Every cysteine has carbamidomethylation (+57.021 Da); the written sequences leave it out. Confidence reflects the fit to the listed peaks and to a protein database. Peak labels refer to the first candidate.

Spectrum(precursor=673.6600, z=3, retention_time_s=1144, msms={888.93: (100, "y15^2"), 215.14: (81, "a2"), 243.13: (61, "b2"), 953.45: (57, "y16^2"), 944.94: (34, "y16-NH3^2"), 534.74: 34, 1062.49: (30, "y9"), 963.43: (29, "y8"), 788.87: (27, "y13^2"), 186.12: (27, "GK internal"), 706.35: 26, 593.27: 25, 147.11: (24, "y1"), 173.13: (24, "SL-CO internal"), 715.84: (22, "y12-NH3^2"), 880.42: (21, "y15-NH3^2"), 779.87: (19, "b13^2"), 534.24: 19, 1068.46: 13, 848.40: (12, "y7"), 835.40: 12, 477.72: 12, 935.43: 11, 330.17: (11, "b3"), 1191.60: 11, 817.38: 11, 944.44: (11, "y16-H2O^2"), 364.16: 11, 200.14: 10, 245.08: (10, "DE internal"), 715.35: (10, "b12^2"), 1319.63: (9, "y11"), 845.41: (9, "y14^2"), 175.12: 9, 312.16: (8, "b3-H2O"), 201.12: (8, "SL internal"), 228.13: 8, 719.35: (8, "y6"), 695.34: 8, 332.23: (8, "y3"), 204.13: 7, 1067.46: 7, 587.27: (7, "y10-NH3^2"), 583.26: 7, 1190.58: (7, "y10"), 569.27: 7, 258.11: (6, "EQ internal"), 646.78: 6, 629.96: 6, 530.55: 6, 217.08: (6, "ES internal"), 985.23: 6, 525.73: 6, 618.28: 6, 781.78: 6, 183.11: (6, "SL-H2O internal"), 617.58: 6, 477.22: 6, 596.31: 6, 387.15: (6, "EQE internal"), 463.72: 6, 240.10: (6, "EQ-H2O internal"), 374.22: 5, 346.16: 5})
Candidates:
- IESLEQEKVDEEEEGKK	0.90
Mods: none
Calculated mass: 2017.9692 Da
Precursor error: -5.4 ppm
Explained intensity: 68%
From protein: Protein phosphatase 1 regulatory subunit 12A (PPP1R12A, O14974)
Position in protein: 334-350
Species: Homo sapiens
Residues whose order the peaks leave open: E5-Q6, G15-K16

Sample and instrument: Sample source (organism): Homo sapiens. Sample conditions: material: saphenous vein tissue; clinical group: varicose vein; extract: 0.5 M NaCl extract. The sample was digested using trypsin. Fragmentation by HCD.